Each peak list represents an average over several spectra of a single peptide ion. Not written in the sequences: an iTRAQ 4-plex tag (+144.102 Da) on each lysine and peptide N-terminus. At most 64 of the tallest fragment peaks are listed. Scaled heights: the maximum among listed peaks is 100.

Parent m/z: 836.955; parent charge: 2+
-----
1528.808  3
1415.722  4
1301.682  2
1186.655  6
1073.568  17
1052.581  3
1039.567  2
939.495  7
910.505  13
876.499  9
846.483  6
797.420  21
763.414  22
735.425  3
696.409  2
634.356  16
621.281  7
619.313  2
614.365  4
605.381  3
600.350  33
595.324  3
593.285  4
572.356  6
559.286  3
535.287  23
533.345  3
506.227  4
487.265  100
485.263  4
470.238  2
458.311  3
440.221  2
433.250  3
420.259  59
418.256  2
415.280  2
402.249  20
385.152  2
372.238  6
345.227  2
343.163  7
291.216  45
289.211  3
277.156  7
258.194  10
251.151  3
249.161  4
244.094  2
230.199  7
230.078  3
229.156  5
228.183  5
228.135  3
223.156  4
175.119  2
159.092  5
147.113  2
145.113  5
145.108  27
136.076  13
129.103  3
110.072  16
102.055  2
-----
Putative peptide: INDIYLYVDEK
P(correct): 99%
Competing matches: none found
Bonds covered: 10 of 10
Order not shown by the fragments: none
Explained peaks:
-----
1528.808  3 = ?
1415.722  4 = y10
1301.682  2 = y9
1186.655  6 = y8
1073.568  17 = y7
1052.581  3 = ?
1039.567  2 = b7
939.495  7 = ?
910.505  13 = y6
876.499  9 = b6
846.483  6 = ?
797.420  21 = y5
763.414  22 = b5
735.425  3 = a5
696.409  2 = ?
634.356  16 = y4
621.281  7 = ?
619.313  2 = ?
614.365  4 = ?
605.381  3 = ?
600.350  33 = b4
595.324  3 = ?
593.285  4 = ?
572.356  6 = a4
559.286  3 = ?
535.287  23 = y3
533.345  3 = ?
506.227  4 = NDIY internal
487.265  100 = b3
485.263  4 = ?
470.238  2 = b3-17
458.311  3 = ?
440.221  2 = YLY internal
433.250  3 = ?
420.259  59 = y2
418.256  2 = ?
415.280  2 = ?
402.249  20 = y2-18
385.152  2 = ?
372.238  6 = b2
345.227  2 = ?
343.163  7 = NDI internal
291.216  45 = y1
289.211  3 = ?
277.156  7 = IY internal
258.194  10 = b1
251.151  3 = ?
249.161  4 = IY-28 internal
244.094  2 = ?
230.199  7 = a1
230.078  3 = ND internal
229.156  5 = ?
228.183  5 = ?
228.135  3 = ?
223.156  4 = ?
175.119  2 = ?
159.092  5 = ?
147.113  2 = ?
145.113  5 = ?
145.108  27 = tag ion
136.076  13 = imm(Y)
129.103  3 = ?
110.072  16 = ?
102.055  2 = imm(E)
-----

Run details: Source organism: Plasmodium falciparum. Fragmentation | HCD.